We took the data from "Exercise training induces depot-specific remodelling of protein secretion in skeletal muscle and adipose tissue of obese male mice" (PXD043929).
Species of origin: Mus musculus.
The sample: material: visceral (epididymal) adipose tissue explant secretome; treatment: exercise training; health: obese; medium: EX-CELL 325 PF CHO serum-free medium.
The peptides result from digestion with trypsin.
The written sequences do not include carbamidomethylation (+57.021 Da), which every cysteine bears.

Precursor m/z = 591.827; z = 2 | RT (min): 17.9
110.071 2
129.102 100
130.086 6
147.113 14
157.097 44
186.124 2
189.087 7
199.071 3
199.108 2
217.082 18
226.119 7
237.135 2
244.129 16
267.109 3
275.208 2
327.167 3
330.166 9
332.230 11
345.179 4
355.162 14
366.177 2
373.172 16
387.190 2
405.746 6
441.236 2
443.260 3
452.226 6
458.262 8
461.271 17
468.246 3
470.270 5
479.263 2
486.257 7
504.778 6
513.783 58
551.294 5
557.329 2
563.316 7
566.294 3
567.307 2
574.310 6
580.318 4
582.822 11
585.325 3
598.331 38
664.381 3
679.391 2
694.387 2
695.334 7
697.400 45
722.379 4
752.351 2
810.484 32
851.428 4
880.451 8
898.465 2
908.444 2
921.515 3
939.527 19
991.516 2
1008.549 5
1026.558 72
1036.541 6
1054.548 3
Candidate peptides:
1) GVSEIVHEGKK (99%)
Modifications: none
Elemental formula: C51H87N15O17
Monoisotopic mass: 1181.6404 Da
Intensity explained: 94%
Backbone bonds with an ion: 10 of 10
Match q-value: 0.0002
From protein: Fatty acid-binding protein, liver (Fabp1, P12710)
Residues the ladder does not order: none
What each peak is: 110.07 is immonium H; 129.10 is a2+; 130.09 is y1-NH3+; 147.11 is y1+; 157.10 is b2+; 186.12 is internal GK; 189.09 is internal SE-CO; 199.07 is internal SE-H2O; 217.08 is internal SE; 226.12 is b3-H2O+; 237.14 is internal VH; 244.13 is b3+; 267.11 is internal HE; 275.21 is y2+; 330.17 is internal SEI; 332.23 is y3+; 345.18 is a4+; 355.16 is b4-H2O+; 366.18 is internal VHE; 373.17 is b4+; 405.75 is y7++; 443.26 is y4-H2O+; 452.23 is internal HEGK; 458.26 is a5+; 461.27 is y4+; 468.25 is b5-H2O+; 470.27 is y8++; 479.26 is internal EIVH; 486.26 is b5+; 504.78 is y9-H2O++; 513.78 is y9++; 557.33 is a6+; 563.32 is y10++; 580.32 is y5-H2O+; 582.82 is prec-H2O++; 585.33 is b6+; 598.33 is y5+; 679.39 is y6-H2O+; 694.39 is a7+; 697.40 is y6+; 722.38 is b7+; 810.48 is y7+; 851.43 is b8+; 880.45 is a9+; 908.44 is b9+; 921.52 is y8-H2O+; 939.53 is y8+; 1008.55 is y9-H2O+; 1026.56 is y9+; 1036.54 is b10+